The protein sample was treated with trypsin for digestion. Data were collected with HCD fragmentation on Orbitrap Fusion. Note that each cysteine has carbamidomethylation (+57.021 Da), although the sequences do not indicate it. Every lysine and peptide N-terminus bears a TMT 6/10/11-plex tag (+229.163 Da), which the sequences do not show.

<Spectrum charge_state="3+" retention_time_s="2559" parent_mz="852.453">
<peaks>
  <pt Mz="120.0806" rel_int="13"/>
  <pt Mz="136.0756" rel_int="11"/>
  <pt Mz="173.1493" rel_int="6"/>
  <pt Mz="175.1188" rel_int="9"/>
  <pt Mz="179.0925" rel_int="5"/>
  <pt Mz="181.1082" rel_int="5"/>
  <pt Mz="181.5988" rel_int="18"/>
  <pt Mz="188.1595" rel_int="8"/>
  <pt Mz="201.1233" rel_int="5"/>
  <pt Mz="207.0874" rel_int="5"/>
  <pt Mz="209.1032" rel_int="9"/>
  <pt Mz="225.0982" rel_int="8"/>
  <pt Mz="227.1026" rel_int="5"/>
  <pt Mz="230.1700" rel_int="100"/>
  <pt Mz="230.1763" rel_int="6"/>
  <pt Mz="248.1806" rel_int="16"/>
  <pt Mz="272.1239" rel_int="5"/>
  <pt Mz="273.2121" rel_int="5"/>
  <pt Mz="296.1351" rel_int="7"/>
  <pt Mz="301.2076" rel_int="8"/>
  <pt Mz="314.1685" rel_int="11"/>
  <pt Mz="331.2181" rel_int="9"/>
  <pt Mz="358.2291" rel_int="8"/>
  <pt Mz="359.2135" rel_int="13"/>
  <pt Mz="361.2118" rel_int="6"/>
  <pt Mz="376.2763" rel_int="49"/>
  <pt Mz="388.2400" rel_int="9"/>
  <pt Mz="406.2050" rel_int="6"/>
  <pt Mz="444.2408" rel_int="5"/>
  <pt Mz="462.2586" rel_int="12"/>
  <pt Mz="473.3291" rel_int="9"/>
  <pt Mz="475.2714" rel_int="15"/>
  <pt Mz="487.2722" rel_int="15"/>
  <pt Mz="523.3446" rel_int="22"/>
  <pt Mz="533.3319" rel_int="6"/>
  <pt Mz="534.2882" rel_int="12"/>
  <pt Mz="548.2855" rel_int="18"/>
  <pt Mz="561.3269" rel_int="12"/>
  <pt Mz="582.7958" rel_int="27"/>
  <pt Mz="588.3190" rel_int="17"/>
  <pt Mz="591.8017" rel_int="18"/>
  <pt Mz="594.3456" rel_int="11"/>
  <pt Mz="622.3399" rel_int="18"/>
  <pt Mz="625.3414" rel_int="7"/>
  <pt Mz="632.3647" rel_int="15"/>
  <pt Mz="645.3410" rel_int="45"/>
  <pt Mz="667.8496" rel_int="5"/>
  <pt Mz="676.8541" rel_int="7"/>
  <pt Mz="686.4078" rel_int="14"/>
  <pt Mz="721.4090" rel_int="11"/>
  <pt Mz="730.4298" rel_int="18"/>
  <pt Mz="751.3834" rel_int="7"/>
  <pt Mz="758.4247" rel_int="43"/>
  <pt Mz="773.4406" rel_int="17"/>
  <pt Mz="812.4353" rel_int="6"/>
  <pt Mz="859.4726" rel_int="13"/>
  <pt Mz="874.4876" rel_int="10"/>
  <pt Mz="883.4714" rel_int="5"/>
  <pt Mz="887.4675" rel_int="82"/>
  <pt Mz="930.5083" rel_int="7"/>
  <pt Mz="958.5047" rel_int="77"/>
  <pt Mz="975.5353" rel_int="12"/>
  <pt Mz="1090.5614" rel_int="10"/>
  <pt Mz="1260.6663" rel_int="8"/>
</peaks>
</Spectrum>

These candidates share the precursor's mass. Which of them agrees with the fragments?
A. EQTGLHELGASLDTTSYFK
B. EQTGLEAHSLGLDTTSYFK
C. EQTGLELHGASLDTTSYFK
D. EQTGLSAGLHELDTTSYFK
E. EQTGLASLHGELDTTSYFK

It's B: EQTGLEAHSLGLDTTSYFK.

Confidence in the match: 99%
Matched peaks: 120.0806: F immonium | 136.0756: Y immonium | 181.1082: int AH-28 | 201.1233: int SL | 207.0874: int HS-18 | 209.1032: int AH | 225.0982: int HS | 230.1700: tag ion | 296.1351: int AHS | 314.1685: int LEA | 331.2181: a1 | 359.2135: b1 | 376.2763: y1 | 487.2722: b2 | 523.3446: y2 | 548.2855: b8(2+) | 582.7958: b9-18(2+) | 588.3190: b3 | 591.8017: b9(2+) | 645.3410: b4 | 667.8496: b11-18(2+) | 676.8541: b11(2+) | 686.4078: y3 | 730.4298: a5 | 758.4247: b5 | 773.4406: y4 | 859.4726: a6 | 874.4876: y5 | 887.4675: b6 | 930.5083: a7 | 958.5047: b7 | 975.5353: y6 | 1090.5614: y7 | 1260.6663: y9